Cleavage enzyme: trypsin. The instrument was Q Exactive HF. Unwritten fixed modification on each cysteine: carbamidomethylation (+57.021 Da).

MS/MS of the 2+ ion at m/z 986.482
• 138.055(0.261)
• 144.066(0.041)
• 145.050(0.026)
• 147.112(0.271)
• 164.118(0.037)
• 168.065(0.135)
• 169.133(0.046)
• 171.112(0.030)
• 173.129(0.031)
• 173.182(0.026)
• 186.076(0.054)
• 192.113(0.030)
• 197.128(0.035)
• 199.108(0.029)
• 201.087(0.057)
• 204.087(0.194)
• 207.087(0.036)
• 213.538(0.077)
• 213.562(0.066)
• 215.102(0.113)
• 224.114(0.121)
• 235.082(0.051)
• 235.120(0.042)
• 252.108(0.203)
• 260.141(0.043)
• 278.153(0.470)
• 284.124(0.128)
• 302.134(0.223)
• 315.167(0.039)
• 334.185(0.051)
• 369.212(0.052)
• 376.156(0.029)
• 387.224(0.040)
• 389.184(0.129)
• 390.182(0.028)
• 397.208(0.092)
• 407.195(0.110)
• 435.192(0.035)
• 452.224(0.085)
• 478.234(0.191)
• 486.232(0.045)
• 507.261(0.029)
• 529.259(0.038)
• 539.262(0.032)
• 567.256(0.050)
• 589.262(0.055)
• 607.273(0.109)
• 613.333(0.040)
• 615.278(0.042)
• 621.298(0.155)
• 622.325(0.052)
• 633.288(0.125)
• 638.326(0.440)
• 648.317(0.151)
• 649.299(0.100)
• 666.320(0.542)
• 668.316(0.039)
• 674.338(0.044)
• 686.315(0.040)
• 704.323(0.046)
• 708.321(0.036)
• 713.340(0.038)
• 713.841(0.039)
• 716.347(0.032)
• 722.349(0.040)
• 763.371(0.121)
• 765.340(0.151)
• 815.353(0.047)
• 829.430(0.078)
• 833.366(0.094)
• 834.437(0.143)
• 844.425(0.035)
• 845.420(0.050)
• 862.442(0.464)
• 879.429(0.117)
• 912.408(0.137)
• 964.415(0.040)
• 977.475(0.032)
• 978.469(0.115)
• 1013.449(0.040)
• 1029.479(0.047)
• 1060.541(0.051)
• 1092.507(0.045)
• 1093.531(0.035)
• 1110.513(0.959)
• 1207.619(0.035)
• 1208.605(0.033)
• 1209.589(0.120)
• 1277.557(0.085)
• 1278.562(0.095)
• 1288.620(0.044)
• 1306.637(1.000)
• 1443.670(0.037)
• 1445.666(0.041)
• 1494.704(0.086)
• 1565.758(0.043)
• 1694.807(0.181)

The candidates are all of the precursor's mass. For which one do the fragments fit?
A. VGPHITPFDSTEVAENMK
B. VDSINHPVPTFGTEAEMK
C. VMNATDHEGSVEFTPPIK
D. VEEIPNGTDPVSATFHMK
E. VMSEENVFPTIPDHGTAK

B (VDSINHPVPTFGTEAEMK). How many b and y ions does each candidate match? 3 for A, 25 for B, 1 for C, 3 for D and 2 for E.

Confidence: 99%
Interpreted peaks:
y(1) 147.112
internal-PV-CO 169.133
internal-PT-CO 171.112
internal-PV 197.128
internal-PT 199.108
internal-EA 201.087
b(2) 215.102
internal-NH-CO 224.114
internal-HP 235.120
internal-NH 252.108
y(2)-H2O 260.141
y(2) 278.153
b(3)-H2O 284.124
b(3) 302.134
internal-SIN 315.167
internal-HPV 334.185
y(3)-H2O 389.184
b(4)-H2O 397.208
y(3) 407.195
internal-SINH 452.224
y(4) 478.234
b(5) 529.259
y(5)-H2O 589.262
y(5) 607.273
internal-PTFGTE 633.288
a(6) 638.326
b(6)-H2O 648.317
b(6)-NH3 649.299
b(6) 666.320
b(13)-H2O²⁺ 674.338
y(6) 708.321
y(13)-H2O²⁺ 713.340
y(13)-NH3²⁺ 713.841
y(13)²⁺ 722.349
b(7) 763.371
y(7) 765.340
b(8)-H2O 844.425
b(8)-NH3 845.420
b(8) 862.442
y(16)²⁺ 879.429
y(8) 912.408
p-H2O²⁺ 977.475
y(9) 1013.449
b(10) 1060.541
y(10)-H2O 1092.507
y(10) 1110.513
b(11) 1207.619
y(11) 1209.589
y(12)-H2O 1288.620
y(12) 1306.637
b(14) 1494.704
b(15) 1565.758
b(16) 1694.807